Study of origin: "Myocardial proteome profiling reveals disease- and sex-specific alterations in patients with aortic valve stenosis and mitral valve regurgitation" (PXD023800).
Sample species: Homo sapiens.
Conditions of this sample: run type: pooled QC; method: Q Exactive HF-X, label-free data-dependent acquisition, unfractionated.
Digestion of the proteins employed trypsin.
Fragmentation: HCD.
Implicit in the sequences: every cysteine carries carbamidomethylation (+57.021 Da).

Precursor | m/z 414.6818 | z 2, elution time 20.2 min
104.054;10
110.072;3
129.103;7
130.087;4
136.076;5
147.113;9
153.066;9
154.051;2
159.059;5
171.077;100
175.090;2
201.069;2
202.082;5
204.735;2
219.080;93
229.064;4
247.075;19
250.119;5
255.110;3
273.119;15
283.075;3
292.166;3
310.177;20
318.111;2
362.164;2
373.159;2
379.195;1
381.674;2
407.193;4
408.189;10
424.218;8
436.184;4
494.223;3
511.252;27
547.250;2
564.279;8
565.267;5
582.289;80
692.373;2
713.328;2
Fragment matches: 104.054 -> immonium M, 129.103 -> y1-H2O, 130.087 -> y1-NH3, 136.076 -> immonium Y, 147.113 -> y1, 202.082 -> SN internal, 219.080 -> a2, 229.064 -> b2-H2O, 247.075 -> b2, 255.110 -> ASN-H2O internal, 273.119 -> ASN internal, 292.166 -> y2-H2O, 310.177 -> y2, 318.111 -> b3, 407.193 -> y3-NH3, 424.218 -> y3, 436.184 -> ASNY internal, 494.223 -> y4-NH3, 511.252 -> y4, 564.279 -> y5-H2O, 565.267 -> y5-NH3, 582.289 -> y5, 713.328 -> y6
Candidate sequences:
#1 DMASNYK, 0.99
Modified residues: none | Formula: C34H53N9O13S | Calculated mass: 827.3484 Da | Cleavages seen: 6 of 6 | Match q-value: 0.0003 | Protein's organism: Homo sapiens | Neutral mass: 827.349 Da